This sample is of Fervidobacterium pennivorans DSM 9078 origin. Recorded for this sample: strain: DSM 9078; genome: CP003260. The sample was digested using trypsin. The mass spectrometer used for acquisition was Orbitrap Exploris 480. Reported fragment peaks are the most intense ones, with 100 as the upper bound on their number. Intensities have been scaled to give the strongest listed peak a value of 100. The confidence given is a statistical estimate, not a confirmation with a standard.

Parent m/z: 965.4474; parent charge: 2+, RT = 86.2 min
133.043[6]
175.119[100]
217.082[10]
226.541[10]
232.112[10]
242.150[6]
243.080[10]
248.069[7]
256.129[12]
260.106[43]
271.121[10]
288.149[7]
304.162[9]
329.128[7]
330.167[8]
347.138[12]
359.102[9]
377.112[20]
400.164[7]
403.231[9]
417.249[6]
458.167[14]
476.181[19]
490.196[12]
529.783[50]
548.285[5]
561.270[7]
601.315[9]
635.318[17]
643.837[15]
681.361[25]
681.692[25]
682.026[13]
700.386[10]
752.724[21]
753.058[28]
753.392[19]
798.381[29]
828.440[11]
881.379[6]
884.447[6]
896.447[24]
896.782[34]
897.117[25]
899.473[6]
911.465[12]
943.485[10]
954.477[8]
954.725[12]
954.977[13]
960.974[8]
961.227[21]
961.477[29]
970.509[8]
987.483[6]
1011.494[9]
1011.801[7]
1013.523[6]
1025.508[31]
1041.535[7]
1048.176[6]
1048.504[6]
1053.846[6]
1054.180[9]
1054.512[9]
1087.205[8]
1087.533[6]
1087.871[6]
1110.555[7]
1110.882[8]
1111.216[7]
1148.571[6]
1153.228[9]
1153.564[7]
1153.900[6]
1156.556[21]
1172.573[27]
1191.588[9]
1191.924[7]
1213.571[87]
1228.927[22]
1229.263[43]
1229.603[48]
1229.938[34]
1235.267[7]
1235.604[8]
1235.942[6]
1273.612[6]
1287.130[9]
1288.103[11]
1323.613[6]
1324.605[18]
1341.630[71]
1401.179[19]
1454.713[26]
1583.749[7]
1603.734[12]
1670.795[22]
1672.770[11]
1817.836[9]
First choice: VC[Carbamidomethyl]SEIQGMNIYSMIER
Reliability: very strong, 99%
Not ruled out: none
Mods: carbamidomethylation on C2; Elemental formula: C80H132N22O27S3; Theoretical neutral mass: 1928.8794 Da; Precursor error: +0.4 ppm; Intensity explained: 40%; Bond coverage: 14 of 15; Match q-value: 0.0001; Precursor neutral mass: 1928.880 Da; Order not fixed by the main ion series: V1-C2
Ions assigned: immonium C(cam) 133.043 | y1 175.119 | a2 232.112 | b2 260.106 | y2 304.162 | b3-H2O 329.128 | internal SEI 330.167 | b3 347.138 | internal C[Carbamidomethyl]SE-H2O 359.102 | internal C[Carbamidomethyl]SE 377.112 | y3 417.249 | b4-H2O 458.167 | b4 476.181 | internal C[Carbamidomethyl]SEI 490.196 | y4 548.285 | y5 635.318 | y6 798.381 | y7 911.465 | y8 1025.508 | y9 1156.556 | y10 1213.571 | y11-H2O 1323.613 | y11-NH3 1324.605 | y11 1341.630 | y12 1454.713 | y13 1583.749 | y14 1670.795